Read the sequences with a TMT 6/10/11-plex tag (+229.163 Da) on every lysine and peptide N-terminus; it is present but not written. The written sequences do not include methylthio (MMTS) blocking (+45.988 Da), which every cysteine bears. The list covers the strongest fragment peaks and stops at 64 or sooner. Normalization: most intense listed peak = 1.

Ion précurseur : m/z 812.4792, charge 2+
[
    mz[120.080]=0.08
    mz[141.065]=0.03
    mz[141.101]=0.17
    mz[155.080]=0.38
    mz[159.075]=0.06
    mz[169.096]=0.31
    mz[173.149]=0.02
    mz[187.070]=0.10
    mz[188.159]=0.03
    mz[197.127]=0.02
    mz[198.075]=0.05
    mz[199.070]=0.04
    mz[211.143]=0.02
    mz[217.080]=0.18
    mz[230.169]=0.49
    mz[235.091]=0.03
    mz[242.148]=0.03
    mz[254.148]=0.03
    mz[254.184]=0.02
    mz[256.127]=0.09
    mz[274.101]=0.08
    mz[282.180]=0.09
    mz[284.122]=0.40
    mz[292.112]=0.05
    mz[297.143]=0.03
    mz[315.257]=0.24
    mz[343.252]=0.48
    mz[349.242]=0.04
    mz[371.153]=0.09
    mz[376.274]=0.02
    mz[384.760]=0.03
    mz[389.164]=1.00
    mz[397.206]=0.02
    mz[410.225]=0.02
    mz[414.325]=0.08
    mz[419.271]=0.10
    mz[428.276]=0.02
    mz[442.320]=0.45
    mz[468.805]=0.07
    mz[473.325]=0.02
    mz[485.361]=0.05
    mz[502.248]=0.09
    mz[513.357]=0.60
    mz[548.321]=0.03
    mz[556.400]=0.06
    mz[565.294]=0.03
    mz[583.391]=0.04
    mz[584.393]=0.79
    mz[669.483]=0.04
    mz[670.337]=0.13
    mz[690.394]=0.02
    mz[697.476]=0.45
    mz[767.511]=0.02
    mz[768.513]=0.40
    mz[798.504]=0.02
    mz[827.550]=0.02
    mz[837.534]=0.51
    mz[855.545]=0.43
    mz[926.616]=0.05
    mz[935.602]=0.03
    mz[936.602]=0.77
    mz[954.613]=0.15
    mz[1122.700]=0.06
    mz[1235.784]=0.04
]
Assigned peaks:
235.091	y2
292.112	y3
389.164	y4
502.248	y5
670.337	y7
343.252	b1
442.320	b2
513.357	b3
584.393	b4
697.476	b5
768.513	b6
855.545	b7
954.613	b8
1122.700	b10
1235.784	b11
217.080	y2-H2O
274.101	y3-H2O
371.153	y4-H2O
837.534	b7-H2O
936.602	b8-H2O
315.257	a1
414.325	a2
485.361	a3
556.400	a4
669.483	a5
827.550	a7
926.616	a8
141.065	int(AS-H2O)
141.101	int(PA-CO)
155.080	int(PG)
159.075	int(AS)
169.096	int(PA)
187.070	int(GE)
197.127	int(VP)
211.143	int(LP)
242.148	int(VAA)
282.180	int(PAL)
284.122	int(PGE)
397.206	int(LPGE)
565.294	int(PALPGE)
230.169	tag ion
Best candidate: LVAALASVPALPGES [very strong]
Molecular formula: C71[13C]4H127N16[15N]O22
Share of listed intensity explained: 91%
Backbone bonds with an ion: 12 of 14
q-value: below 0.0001

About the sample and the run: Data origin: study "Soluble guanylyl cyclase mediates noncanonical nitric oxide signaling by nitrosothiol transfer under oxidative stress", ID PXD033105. The study's record names Mus musculus and Rattus norvegicus. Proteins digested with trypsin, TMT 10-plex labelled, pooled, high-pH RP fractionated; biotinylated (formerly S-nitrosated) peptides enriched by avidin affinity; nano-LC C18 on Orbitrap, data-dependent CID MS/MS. Proteins were cut into peptides with trypsin. The spectra were recorded on Q Exactive HF.